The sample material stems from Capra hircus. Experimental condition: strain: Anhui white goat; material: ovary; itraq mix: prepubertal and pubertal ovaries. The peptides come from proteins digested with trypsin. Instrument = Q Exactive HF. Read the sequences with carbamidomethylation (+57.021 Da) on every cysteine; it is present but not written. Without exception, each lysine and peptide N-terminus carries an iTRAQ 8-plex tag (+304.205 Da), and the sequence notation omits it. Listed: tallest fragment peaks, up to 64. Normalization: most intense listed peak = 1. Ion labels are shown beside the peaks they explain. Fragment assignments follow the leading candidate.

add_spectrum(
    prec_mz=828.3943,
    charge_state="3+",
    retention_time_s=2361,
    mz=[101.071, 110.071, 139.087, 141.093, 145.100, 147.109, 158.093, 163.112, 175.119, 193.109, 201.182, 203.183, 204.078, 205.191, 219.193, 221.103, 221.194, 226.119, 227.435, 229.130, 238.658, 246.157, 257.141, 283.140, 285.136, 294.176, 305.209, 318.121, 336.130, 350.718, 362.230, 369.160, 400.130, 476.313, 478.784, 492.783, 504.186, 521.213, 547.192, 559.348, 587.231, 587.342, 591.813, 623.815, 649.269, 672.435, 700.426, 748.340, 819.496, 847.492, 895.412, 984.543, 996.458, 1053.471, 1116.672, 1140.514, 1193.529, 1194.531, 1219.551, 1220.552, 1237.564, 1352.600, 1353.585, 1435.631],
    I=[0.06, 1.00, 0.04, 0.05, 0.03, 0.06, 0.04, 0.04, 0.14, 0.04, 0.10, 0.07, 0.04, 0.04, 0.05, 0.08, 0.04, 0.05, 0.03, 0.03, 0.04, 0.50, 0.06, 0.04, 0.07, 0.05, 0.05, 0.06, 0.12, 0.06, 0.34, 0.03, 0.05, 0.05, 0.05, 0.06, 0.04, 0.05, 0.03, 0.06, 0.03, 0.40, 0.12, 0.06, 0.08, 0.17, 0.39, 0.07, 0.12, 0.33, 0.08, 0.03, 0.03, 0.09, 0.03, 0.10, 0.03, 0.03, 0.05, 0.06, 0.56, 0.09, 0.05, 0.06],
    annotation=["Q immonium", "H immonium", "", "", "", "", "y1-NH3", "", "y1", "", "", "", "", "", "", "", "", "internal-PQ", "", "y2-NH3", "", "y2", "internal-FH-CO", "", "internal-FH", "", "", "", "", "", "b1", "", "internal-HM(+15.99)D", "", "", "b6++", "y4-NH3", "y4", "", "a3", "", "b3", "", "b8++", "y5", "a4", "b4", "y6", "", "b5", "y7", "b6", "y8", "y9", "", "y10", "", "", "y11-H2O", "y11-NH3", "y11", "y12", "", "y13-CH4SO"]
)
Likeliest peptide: GPQLFHM(+15.99)DPSGTFVQCDAR
Estimated probability: 99%
Formula: C100[13C]7H163N30[15N]O33S2 | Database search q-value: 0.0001 | From protein: Proteasome subunit alpha type (PSMA5, A0A452DZK5) | Position in protein: 150-168 | Organism: Capra hircus